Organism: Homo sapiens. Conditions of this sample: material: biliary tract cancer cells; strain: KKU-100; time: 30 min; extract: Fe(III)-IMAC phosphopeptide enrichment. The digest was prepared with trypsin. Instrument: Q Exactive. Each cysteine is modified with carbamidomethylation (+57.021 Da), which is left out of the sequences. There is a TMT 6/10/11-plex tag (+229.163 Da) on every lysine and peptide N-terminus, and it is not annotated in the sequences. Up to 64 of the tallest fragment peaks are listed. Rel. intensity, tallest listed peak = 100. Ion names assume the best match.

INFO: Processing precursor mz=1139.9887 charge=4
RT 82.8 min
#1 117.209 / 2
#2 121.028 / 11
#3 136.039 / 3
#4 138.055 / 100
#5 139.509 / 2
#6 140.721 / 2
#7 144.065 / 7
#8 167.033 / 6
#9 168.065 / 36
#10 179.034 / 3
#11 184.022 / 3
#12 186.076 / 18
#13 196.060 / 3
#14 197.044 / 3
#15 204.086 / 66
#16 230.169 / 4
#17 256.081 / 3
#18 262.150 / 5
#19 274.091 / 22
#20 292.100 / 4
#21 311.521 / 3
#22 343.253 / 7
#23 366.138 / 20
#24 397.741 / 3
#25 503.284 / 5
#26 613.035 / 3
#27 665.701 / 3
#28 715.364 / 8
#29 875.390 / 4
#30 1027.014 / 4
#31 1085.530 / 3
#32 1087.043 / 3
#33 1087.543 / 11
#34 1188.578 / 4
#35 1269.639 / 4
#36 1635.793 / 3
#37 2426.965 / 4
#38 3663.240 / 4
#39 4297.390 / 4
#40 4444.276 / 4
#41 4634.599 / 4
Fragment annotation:
- y_2, 262.150
- b_1, 343.253
- b_2, 503.284
- b_4, 715.364
- b_5, 875.390
- b_7, 1085.530
- HexNAc fragment oxonium, 138.055
- HexNAc fragment oxonium, 144.065
- HexNAc-2H2O oxonium, 168.065
- HexNAc-H2O oxonium, 186.076
- HexNAc oxonium, 204.086
- NeuAc-H2O oxonium, 274.091
- NeuAc oxonium, 292.100
- HexHexNAc oxonium, 366.138
- Y1^2, 1087.043
- Y2^2, 1188.578
- intact tag, 230.169
Call: LCPDCPLLAPLNDSR, glycosylated (about 2587 Da of glycan, composition uncertain) (prob. 90%)